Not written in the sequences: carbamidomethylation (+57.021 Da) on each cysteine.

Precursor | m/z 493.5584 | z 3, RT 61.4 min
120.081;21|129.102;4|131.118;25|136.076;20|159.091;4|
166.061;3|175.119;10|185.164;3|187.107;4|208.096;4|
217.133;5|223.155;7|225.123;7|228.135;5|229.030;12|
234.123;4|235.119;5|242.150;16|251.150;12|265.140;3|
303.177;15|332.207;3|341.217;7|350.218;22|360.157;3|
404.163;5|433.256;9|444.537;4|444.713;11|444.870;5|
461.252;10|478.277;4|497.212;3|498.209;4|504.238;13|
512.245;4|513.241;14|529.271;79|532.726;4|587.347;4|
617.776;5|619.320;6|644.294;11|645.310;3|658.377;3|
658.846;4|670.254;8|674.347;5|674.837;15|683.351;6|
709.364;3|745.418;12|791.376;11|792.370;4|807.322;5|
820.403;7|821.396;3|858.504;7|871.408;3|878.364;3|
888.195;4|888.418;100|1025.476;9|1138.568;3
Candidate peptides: {"FPGIWAHGDYCR": 0.90}
Molecular formula: C68H91N19O17S
Monoisotopic mass: 1477.6561 Da
Error: -1.8 ppm
Protein match: Acetoacetyl-CoA synthetase (AACS, Q86V21)
Position in protein: 515-526
Neutral mass: 1477.653 Da
Order not shown by the fragments: G3-I4, G8-D9, Y10-C11
Peak labels:
y1+	175.12
y3+	498.21
y5+	670.25
y6+	807.32
y6++	404.16
y7+	878.36
y8++	532.73
y10++	617.78
y11+++	444.54
a2+	217.13
imm F	120.08
imm Y	136.08
imm W	159.09
y11+++ isotope	444.87
Probably mixed in: LQVLHPFDPEQR, charge 3, m/z 493.60; its peaks: b2+ 242.15, y2+ 303.18, b3+ 341.22, y4+ 529.27, y7+ 888.42, y8+ 1025.48, y9+ 1138.57

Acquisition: Taxon: Homo sapiens. The sample: material: frontal cortex; clinical group: Alzheimer's disease. Protease: trypsin. Precursors were fragmented using HCD; instrument: Orbitrap Eclipse.